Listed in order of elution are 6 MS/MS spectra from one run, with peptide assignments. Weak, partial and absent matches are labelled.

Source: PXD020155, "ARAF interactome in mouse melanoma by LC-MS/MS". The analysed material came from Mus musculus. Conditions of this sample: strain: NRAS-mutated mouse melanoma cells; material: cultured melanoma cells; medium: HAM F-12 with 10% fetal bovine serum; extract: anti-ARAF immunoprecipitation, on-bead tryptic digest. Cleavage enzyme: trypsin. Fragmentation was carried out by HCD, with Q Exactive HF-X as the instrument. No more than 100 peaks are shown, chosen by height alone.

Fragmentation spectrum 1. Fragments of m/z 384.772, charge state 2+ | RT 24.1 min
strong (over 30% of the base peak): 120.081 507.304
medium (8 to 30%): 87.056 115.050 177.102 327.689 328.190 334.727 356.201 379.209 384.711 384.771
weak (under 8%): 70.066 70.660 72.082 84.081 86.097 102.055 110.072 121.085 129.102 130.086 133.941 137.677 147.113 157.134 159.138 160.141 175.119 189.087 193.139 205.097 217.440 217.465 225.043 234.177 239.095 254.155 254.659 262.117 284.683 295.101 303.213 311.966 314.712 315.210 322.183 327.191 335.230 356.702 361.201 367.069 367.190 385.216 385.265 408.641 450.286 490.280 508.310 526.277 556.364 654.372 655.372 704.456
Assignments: no assignments
Peptide call: unidentified

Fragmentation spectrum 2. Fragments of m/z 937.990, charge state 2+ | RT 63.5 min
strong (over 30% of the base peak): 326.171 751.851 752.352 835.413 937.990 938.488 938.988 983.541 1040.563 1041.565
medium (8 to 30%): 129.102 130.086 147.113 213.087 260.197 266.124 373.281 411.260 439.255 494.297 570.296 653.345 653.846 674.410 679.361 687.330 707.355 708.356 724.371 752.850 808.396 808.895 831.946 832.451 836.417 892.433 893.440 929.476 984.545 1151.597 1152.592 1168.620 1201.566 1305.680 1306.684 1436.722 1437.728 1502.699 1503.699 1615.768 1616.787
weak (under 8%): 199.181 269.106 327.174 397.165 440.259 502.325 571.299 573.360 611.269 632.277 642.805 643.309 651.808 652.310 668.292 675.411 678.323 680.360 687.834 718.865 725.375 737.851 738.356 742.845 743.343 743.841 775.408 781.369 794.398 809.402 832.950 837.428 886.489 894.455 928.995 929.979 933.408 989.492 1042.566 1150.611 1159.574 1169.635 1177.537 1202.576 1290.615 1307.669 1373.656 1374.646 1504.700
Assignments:
- y1-H2O, 129.10
- y1-NH3, 130.09
- y1, 147.11
- b2, 213.09
- y2, 260.20
- b3, 326.17
- b3 iso1, 327.17
- a4, 411.26
- b4, 439.26
- b4 iso1, 440.26
- b5, 570.30
- b5 iso1, 571.30
- y11^2+, 653.35
- y11^2+ iso1, 653.85
- y12^2+, 718.87
- y13^2+, 775.41
- b14^2+, 808.40
- b14^2+ iso1, 808.90
- b14^2+ iso2, 809.40
- y14^2+, 831.95
- y14^2+ iso1, 832.45
- y14^2+ iso2, 832.95
- precursor-NH3^2+, 929.48
- precursor-NH3^2+ iso1, 929.98
- precursor^2+, 937.99
- precursor^2+ iso1, 938.49
- precursor^2+ iso2, 938.99
- y11, 1305.68
- y11 iso1, 1306.68
- y12, 1436.72
- y12 iso1, 1437.73
- b14, 1615.77
Peptide call: DPLLMEVSRLQDSMIK (0.45)

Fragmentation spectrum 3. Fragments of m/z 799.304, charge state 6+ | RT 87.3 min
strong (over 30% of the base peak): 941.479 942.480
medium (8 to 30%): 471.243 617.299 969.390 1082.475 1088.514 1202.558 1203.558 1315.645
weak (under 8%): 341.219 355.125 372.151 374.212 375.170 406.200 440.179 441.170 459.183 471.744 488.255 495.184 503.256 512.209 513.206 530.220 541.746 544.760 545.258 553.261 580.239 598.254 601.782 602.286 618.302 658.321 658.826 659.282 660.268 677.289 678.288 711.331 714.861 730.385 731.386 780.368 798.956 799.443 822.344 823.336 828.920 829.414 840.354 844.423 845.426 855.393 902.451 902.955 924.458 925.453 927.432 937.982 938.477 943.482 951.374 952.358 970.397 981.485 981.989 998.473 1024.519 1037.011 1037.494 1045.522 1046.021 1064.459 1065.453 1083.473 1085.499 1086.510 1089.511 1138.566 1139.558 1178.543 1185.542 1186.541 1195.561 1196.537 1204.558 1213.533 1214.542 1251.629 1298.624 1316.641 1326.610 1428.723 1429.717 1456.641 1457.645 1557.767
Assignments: no assignments
Peptide call: none found

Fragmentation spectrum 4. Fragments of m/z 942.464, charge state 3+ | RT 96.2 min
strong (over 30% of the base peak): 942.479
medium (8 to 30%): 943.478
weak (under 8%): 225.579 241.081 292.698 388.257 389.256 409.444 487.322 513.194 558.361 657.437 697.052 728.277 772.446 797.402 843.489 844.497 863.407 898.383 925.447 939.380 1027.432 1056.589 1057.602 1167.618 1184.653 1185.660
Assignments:
- b2-H2O, 241.08
- y3, 388.26
- y3 iso1, 389.26
- y4, 487.32
- PGGGED internal, 513.19
- y5, 558.36
- y6, 657.44
- y7, 772.45
- y8, 843.49
- y8 iso1, 844.50
- y10, 1056.59
- y11-NH3, 1167.62
- y11, 1184.65
- y11 iso1, 1185.66
Peptide call: [Acetyl]-SEPGGGEDGSAGLEVSAVQNVADVAVLQK (0.90)
Modified residues: acetylation on the N-terminus
Matched intensity: 17%

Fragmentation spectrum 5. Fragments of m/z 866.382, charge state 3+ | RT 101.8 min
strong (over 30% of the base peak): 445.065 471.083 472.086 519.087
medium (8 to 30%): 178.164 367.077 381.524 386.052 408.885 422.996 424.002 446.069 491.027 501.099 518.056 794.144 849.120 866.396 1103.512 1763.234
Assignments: no assignments
Peptide call: unassigned

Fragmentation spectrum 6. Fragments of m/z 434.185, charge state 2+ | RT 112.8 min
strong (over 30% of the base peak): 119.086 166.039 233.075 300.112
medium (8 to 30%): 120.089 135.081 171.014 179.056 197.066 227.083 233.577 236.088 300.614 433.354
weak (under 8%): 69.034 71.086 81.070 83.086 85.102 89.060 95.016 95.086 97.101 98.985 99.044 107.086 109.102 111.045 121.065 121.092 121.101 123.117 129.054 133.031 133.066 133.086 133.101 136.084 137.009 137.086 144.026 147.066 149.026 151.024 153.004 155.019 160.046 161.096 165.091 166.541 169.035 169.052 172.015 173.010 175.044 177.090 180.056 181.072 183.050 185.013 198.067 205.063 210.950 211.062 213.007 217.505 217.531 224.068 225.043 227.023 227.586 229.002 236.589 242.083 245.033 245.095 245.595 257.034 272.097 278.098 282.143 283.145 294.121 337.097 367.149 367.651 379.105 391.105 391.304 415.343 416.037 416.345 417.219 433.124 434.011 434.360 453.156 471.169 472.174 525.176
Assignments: no assignments
Peptide call: none found